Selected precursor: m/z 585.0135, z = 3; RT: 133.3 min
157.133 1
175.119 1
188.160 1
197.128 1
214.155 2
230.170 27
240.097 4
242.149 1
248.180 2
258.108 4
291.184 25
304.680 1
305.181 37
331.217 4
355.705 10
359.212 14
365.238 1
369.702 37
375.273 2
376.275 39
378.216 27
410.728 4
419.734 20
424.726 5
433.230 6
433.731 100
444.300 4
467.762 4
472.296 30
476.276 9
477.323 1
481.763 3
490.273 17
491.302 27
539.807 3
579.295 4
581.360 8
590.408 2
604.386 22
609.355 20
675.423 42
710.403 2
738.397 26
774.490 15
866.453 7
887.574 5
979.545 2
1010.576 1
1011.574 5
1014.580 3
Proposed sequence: [+229.1629]-ELHEQLVALDK[+229.1629], secure
Modifications: a TMT 6/10/11-plex tag on the N-terminus and a TMT 6/10/11-plex tag on K11
Precursor mass error: -0.0 ppm
Bonds covered: 10 of 10
From protein: Carnitine O-palmitoyltransferase 2, mitochondrial (CPT2, P23786)
Organism: Homo sapiens
Neutral mass: 1752.019 Da
Labelled peaks: int QL-CO at 214.16, intact tag at 230.17, int EQ-H2O at 240.10, int QL at 242.15, int EQ at 258.11, b_3++ at 305.18, a_1+ at 331.22, b_1+ at 359.21, b_4++ at 369.70, y_1+ at 376.28, b_5-H2O++ at 424.73, b_5++ at 433.73, b_2+ at 472.30, b_6-NH3++ at 481.76, b_6++ at 490.27, y_2+ at 491.30, b_7++ at 539.81, a_3+ at 581.36, y_3+ at 604.39, b_3+ at 609.36, y_4+ at 675.42, a_4+ at 710.40, b_4+ at 738.40, y_5+ at 774.49, b_5+ at 866.45, y_6+ at 887.57, b_6+ at 979.55

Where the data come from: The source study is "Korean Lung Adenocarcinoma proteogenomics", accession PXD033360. The sample derives from Homo sapiens. Sample conditions: material: lung tissue; clinical group: never-smoker lung adenocarcinoma without EGFR or ALK alteration; extract: tryptic peptides, high-pH reversed-phase fraction, global proteome; fraction: 11. Protein digestion was performed with trypsin. Spectra were acquired by HCD fragmentation; the instrument was Q Exactive.